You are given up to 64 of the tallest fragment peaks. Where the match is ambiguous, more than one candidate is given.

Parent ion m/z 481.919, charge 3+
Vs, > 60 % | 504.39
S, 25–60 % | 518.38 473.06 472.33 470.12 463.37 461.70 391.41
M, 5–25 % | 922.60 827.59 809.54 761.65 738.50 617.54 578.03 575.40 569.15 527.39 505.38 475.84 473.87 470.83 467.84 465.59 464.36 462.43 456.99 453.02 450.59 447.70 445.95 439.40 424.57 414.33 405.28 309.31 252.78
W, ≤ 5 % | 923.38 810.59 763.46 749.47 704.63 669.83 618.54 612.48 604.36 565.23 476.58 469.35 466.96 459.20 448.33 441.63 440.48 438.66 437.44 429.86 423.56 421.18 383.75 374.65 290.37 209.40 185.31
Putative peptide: EAKPSENAILTDR, 0.90
PTMs: none
Chemical formula: C60H102N18O23
Theoretical neutral mass: 1442.7365 Da
Protein: Polyribonucleotide nucleotidyltransferase (pnp, A0A1M6CEG3)
Location: 79-91
Matched peaks: {"y2": 290.37, "y5^2+": 309.31, "y3": 391.41, "b8-H2O^2+": 405.28, "b8^2+": 414.33, "b9^2+": 470.83, "y4": 504.39, "y4 13C": 505.38, "b10-H2O^2+": 518.38, "b10^2+": 527.39, "b11-H2O^2+": 569.15, "b11^2+": 578.03, "y5": 617.54, "y5 13C": 618.54, "b8-H2O": 809.54, "b8-H2O 13C": 810.59, "b8": 827.59, "b9-H2O": 922.60}

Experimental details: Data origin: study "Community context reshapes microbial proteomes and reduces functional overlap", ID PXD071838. Seven gut bacterial species were grown in YCFA medium with wheat straw fiber or fructose as single cultures, pairwise cultures and four-member consortia to test how community partners reshape each species' proteome. Cell pellets and culture supernatants were profiled by GeLC-MS/MS or fractionated shotgun proteomics. Protease for the digest: trypsin. MS2 fragmentation method: CID. Fragment masses are of low resolution, good to about 0.5 m/z.